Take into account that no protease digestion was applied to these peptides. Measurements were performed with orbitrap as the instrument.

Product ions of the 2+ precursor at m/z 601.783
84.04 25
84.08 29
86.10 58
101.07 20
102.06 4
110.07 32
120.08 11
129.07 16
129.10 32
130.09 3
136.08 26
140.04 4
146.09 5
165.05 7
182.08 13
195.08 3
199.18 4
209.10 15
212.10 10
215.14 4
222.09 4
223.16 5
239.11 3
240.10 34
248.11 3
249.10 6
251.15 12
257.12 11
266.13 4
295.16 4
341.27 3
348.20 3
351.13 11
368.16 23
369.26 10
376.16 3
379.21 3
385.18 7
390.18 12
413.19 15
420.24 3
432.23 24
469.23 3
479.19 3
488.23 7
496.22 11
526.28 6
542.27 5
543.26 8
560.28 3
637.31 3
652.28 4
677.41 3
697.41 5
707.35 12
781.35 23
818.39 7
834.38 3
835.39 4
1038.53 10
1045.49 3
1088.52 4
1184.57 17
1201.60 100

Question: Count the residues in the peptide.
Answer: A total of 9 residues.

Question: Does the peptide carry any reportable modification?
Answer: Yes. To be listed: cyclisation to pyroglutamate on the N-terminus.

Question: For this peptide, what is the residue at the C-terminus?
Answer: Tyrosine, symbol Y.

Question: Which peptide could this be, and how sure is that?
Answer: {"(-17.03)-QQQQFQHLY": "99%"}

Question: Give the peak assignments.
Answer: 84.04 [a1]; 86.10 [imm. L/I]; 101.07 [imm. Q]; 110.07 [imm. H]; 120.08 [imm. F]; 136.08 [imm. Y]; 182.08 [y1]; 212.10 [a2]; 222.09 [b2-H2O]; 223.16 [int HL-CO]; 240.10 [b2]; 251.15 [int HL]; 257.12 [int QQ]; 266.13 [int QH]; 295.16 [y2]; 351.13 [b3-NH3]; 368.16 [b3]; 379.21 [int QHL]; 385.18 [int QQQ]; 413.19 [int FQH]; 432.23 [y3]; 479.19 [b4-NH3]; 496.22 [b4]; 526.28 [int FQHL]; 542.27 [y4-H2O]; 543.26 [y4-NH3]; 560.28 [y4]; 707.35 [y5]

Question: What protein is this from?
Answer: YLP motif-containing protein 1 (YLPM1, P49750), residues 444 to 452.